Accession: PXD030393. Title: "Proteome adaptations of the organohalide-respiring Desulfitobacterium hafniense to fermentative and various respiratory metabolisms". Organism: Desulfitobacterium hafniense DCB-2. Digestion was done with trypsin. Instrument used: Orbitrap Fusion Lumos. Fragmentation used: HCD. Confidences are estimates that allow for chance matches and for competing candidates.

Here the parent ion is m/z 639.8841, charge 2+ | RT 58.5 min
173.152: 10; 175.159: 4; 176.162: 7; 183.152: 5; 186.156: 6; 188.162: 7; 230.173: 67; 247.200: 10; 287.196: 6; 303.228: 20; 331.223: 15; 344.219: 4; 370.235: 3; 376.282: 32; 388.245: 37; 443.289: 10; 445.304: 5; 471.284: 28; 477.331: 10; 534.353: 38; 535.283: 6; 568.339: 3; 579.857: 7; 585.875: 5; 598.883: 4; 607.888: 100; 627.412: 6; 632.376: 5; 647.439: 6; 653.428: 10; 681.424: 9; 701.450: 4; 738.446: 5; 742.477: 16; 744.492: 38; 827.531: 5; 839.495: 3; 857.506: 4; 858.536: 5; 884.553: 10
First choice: [TMT6plex]-TGM[Oxidation]PIGTK[TMT6plex]
Match confidence: high
Formula: C50[13C]8H101N11[15N]2O16S
Monoisotopic mass: 1277.7419 Da
Precursor error: +9.2 ppm
Matched intensity: 76%
From protein: Large ribosomal subunit protein uL5 (rplE, B8G1X8)
Residues: 81-88
Protein's organism: Desulfitobacterium hafniense
Neutral mass: 1277.754 Da
Order not shown by the fragments: none
Matched peaks:
230.173 → cleaved tag
303.228 → a1
331.223 → b1
370.235 → b2-H2O
376.282 → y1
388.245 → b2
471.284 → b3-CH4SO
477.331 → y2
534.353 → y3
535.283 → b3
568.339 → b4-CH4SO
607.888 → p-CH4SO++
647.439 → y4
681.424 → b5-CH4SO
738.446 → b6-CH4SO
744.492 → y5
827.531 → y6-CH4SO
839.495 → b7-CH4SO
884.553 → y7-CH4SO